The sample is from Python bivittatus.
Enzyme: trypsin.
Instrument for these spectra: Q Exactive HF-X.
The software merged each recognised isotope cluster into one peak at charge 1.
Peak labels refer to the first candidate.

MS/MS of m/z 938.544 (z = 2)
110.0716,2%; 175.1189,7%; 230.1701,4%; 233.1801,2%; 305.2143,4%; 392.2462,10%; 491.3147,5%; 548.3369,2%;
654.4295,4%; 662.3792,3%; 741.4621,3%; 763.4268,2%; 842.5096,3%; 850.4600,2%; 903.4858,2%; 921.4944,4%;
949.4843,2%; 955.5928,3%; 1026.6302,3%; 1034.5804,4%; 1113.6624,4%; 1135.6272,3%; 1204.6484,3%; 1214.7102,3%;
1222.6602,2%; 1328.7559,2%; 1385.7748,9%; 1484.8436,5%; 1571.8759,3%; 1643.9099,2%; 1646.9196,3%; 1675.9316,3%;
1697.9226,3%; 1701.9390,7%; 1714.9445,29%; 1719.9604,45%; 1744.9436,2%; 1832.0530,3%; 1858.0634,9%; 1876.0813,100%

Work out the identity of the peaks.
175.1189 y1+ +R
654.4295 y6+
741.4621 y7+ +S
842.5096 y8+ +T
955.5928 y9+ +L
1026.6302 y10+ +A
1113.6624 y11+ +S
1214.7102 y12+ +T
1328.7559 y13+ +N
1385.7748 y14+ +G
1484.8436 y15+ +V
392.2462 b1+ +[+304.2071]-S
491.3147 b2+ +V
548.3369 b3+ +G
662.3792 b4+ +N
763.4268 b5+ +T
850.4600 b6+ +S
921.4944 b7+ +A
1034.5804 b8+ +L
1135.6272 b9+ +T
1222.6602 b10+ +S
903.4858 b7-H2O+
1204.6484 b10-H2O+
1876.0813 precursor+
305.2143 tag ion

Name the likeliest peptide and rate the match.
  [+304.2071]-SVGNTSALTSPLGIVR | 99%

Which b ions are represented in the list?
b1, b2, b3, b4, b5, b6, b7, b8, b9 and b10.

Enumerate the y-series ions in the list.
y1, y6, y7, y8, y9, y10, y11, y12, y13, y14 and y15.

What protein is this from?
Myeloid-associated differentiation marker (MYADM, A0A9F2R253), residues 8 to 23.